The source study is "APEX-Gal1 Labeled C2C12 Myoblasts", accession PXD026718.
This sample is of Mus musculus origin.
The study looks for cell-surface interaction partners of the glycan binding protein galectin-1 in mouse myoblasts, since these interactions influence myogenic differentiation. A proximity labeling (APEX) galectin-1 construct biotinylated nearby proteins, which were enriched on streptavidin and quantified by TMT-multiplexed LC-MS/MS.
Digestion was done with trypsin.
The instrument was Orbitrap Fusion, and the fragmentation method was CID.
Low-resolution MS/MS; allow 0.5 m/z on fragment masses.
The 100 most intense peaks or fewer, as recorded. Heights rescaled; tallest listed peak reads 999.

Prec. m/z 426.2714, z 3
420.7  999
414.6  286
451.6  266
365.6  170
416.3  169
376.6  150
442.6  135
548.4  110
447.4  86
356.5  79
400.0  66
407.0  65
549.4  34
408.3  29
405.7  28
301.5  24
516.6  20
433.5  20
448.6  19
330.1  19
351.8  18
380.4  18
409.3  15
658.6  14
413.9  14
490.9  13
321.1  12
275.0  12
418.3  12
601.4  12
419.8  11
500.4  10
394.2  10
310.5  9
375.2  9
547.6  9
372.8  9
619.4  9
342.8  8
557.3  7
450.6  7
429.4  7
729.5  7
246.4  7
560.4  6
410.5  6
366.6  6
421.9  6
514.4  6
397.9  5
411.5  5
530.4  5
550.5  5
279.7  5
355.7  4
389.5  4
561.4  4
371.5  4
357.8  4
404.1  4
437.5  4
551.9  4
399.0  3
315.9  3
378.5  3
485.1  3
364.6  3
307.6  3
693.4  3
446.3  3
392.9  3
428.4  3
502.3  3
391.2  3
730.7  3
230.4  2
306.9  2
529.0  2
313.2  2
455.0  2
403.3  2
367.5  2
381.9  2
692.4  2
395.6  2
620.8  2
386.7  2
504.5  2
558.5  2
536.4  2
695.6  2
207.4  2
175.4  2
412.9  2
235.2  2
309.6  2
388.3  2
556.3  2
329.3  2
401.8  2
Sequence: K[+229.1629]AAGTATAK[+229.1629] - 0.20; or [+229.1629]-KAAGTATAK[+229.1629] - 0.20; or anything else - 0.60
Measured neutral mass: 1275.792 Da
Fragment assignments for the first candidate:
420.7  precursor-18^3+
451.6  b8^2+ or y8-18^2+
365.6  b6^2+
376.6  y1
442.6  b8-18^2+
548.4  y3
447.4  y2
356.5  b6-18^2+
407.0  b7-18^2+
549.4  y3 iso1
301.5  y4-18^2+
448.6  y2 iso1